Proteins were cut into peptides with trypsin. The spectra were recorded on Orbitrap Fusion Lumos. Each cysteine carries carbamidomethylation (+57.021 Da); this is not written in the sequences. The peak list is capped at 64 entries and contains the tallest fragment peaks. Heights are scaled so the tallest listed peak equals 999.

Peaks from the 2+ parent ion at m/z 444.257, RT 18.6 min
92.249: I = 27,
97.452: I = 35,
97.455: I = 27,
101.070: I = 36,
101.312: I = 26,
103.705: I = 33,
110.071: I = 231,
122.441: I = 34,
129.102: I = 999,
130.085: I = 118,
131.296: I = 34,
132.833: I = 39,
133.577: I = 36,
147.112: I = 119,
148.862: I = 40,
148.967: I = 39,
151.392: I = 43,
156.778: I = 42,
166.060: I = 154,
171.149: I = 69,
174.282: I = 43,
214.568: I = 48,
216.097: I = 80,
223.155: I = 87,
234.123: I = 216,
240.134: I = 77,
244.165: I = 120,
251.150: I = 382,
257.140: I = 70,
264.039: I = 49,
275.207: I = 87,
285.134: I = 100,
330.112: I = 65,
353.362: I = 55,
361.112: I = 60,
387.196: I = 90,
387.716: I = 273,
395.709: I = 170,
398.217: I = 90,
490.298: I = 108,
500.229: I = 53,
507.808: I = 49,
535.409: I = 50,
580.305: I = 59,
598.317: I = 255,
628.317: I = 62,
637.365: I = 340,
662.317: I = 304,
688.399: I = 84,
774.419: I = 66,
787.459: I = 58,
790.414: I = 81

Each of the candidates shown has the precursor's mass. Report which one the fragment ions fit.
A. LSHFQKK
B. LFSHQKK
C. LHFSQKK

It's C: LHFSQKK.

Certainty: near certain, 98%
What each peak is: 147.112 y(1), 275.207 y(2), 490.298 y(4), 637.365 y(5), 774.419 y(6), 387.716 y(6)^2+, 251.150 b(2), 398.217 b(3), 129.102 y(1)-18, 130.085 y(1)-17, 234.123 b(4)-18^2+, 223.155 a(2), 101.070 immonium Q, 110.071 immonium H